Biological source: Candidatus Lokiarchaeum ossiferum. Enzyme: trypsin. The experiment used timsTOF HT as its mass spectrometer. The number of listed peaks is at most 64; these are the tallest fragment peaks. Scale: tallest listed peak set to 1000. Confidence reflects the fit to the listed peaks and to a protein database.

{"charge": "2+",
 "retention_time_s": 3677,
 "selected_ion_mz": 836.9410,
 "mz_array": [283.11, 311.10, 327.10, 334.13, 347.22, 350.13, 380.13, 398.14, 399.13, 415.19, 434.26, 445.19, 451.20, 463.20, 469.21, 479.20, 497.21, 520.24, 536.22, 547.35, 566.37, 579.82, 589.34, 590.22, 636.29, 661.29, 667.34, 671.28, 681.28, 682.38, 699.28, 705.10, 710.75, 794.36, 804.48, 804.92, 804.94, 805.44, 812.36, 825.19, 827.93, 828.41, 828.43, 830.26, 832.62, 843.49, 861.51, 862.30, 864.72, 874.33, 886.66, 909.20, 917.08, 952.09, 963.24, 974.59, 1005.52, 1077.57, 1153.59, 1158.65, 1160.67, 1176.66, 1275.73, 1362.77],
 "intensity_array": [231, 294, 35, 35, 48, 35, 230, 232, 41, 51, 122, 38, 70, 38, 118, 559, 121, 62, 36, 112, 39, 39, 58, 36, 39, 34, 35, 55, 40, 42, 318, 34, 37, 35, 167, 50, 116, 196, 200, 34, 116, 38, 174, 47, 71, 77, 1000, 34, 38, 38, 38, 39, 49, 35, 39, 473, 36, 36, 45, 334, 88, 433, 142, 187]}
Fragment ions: 283.11 -> a2+; 311.10 -> b2+; 380.13 -> b3-H2O+; 398.14 -> b3+; 434.26 -> y4+; 469.21 -> a4+; 479.20 -> b4-H2O+; 497.21 -> b4+; 547.35 -> y5+; 579.82 -> y11-H2O++; 699.28 -> b5+; 794.36 -> b6-H2O+; 804.48 -> y8+; 804.94 -> parent-CH4SO++; 805.44 -> parent-CH4SO++ 13C; 812.36 -> b6+; 827.93 -> parent-H2O++; 828.43 -> parent-H2O++ 13C; 843.49 -> y9-H2O+; 861.51 -> y9+; 974.59 -> y10+; 1158.65 -> y11-H2O+; 1176.66 -> y11+; 1275.73 -> y12+; 1362.77 -> y13+
Best match: M[Oxidation]YSVW[Oxidation]IGGSILSSLK
P(correct): 90%
Competing matches: -
Monoisotopic mass: 1671.8542 Da; Mass error: +7.9 ppm; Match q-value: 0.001; Protein match: Actin, cytoplasmic 2 (NEF87_003313, A0ABY6HUK8); Residues: 339-353; Species: Candidatus Lokiarchaeum